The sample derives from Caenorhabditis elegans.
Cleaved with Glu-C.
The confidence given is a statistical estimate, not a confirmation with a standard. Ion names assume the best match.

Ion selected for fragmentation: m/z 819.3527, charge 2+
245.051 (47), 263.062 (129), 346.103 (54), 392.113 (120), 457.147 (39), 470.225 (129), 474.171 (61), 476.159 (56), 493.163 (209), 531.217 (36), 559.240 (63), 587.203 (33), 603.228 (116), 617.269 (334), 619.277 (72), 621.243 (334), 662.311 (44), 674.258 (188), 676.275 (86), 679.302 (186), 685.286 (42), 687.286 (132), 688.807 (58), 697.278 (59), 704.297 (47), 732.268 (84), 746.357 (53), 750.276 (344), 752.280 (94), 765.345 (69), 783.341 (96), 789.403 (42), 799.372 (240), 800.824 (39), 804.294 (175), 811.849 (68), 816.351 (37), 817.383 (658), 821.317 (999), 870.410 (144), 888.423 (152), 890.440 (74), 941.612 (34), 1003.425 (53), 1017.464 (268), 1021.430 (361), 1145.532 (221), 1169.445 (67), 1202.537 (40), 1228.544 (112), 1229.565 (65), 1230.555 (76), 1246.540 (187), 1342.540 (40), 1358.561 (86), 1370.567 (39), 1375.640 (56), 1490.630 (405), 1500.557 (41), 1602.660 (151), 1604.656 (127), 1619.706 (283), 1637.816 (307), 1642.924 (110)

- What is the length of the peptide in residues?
  The peptide has 14 residues.

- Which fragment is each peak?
  603.228 = y_5-H2O; 617.269 = b_5; 621.243 = y_5; 687.286 = b_6-NH3; 704.297 = b_6; 732.268 = y_6-H2O; 750.276 = y_6; 799.372 = b_7-H2O; 804.294 = y_7-NH3; 817.383 = b_7; 821.317 = y_7; 870.410 = b_8-H2O; 888.423 = b_8; 1003.425 = y_9-H2O; 1017.464 = b_9; 1021.430 = y_9; 1145.532 = b_10; 1228.544 = b_11-H2O; 1229.565 = b_11-NH3; 1375.640 = b_12; 1490.630 = b_13

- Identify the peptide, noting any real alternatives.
  NQNLM[Oxidation]SIAEQTEDE (confident)

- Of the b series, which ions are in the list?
  b5, b6, b7, b8, b9, b10, b12 and b13.

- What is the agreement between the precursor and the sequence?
  That is an error of +1.3 ppm, since the calculated m/z is 819.3516.